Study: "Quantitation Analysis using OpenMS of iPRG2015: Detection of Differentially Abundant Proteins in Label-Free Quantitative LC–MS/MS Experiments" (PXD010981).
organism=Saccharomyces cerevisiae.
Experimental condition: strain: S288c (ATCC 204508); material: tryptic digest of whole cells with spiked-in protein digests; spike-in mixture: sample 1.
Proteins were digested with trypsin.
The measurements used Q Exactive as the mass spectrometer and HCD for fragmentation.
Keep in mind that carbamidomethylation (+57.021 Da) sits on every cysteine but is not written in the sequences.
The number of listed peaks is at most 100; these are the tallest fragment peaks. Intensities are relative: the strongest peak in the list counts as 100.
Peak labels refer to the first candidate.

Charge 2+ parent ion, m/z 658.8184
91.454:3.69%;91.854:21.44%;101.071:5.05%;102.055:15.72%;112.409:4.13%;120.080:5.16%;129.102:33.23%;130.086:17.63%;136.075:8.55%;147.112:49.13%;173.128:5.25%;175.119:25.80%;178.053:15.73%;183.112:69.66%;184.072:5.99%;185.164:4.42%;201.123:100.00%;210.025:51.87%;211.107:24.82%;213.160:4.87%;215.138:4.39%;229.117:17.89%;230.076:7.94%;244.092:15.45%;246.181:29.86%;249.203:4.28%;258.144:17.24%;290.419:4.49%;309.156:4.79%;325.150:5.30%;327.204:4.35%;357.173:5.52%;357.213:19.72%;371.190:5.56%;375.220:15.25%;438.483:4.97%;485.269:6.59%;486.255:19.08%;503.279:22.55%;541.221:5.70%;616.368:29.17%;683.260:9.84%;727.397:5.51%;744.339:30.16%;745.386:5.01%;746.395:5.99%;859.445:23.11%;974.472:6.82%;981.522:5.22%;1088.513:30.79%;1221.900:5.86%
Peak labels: y1 = 147.11; y2 = 246.18; y3 = 375.22; y4 = 503.28; y5 = 616.37; y7 = 859.45; y8 = 974.47; y9 = 1088.51; b2 = 229.12; y1-18 = 129.10; y1-17 = 130.09; y3-18 = 357.21; y4-18 = 485.27; y4-17 = 486.26; y6-18 = 727.40; b2-18 = 211.11; b3-18 = 325.15; b6-18 = 683.26; a1 = 102.06; a2 = 201.12; int. ND = 230.08; int. NE = 244.09; int. NEI = 357.17; int. EIQ = 371.19; Imm-Q = 101.07
Ranking:
  EVNDNEIQEVK | 0.99
Modifications: none
Theoretical neutral mass: 1315.6256 Da
Precursor mass error: -2.5 ppm
Explained intensity: 61%
Backbone bonds with an ion: 8 of 10
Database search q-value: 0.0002
Protein match: AP-1 accessory protein LAA1 (LAA1, P39526)
Position in protein: 36-46
Taxon: Saccharomyces cerevisiae
Neutral mass: 1315.622 Da
Residues whose order the peaks leave open: E1-V2, N5-E6